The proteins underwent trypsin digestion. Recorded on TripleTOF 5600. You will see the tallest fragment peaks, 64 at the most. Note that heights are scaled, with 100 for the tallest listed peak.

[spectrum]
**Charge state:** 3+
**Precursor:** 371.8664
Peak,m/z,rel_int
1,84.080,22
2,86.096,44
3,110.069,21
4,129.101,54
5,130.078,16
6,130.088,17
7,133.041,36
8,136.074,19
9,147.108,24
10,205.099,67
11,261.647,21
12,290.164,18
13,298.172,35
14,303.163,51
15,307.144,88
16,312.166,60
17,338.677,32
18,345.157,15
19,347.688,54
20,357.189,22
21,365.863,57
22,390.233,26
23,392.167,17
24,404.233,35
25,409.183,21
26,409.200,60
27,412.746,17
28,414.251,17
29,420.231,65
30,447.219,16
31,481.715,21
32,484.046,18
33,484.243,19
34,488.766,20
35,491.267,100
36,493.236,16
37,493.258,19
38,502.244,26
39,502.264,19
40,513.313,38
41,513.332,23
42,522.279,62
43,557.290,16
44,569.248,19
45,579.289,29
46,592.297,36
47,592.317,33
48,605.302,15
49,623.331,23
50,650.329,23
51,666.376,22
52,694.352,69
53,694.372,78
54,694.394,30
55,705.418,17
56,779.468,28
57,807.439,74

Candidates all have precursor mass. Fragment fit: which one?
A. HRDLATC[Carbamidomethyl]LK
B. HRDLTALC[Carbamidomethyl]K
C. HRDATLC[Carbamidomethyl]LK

B
Tally of matched b and y ions: 10 for A, 16 for B and 7 for C.

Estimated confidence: 99%
Assignments: 491.267 y4, 307.144 y2, 694.372 b6, 807.439 b7, 205.099 b3^2, 420.231 y3, 522.279 b4, 312.166 b5^2, 409.200 b3, 365.863 prec-H2O^3, 347.688 b6^2, 303.163 b5-H2O^2, 86.096 imm. L/I, 404.233 b7^2, 592.317 y5, 338.677 b6-H2O^2, 623.331 b5, 84.080 imm. K-NH3, 666.376 a6, 261.647 b4^2, 110.069 imm. H, 488.766 y8^2, 484.243 b8^2, 130.088 y1-NH3, 392.167 b3-NH3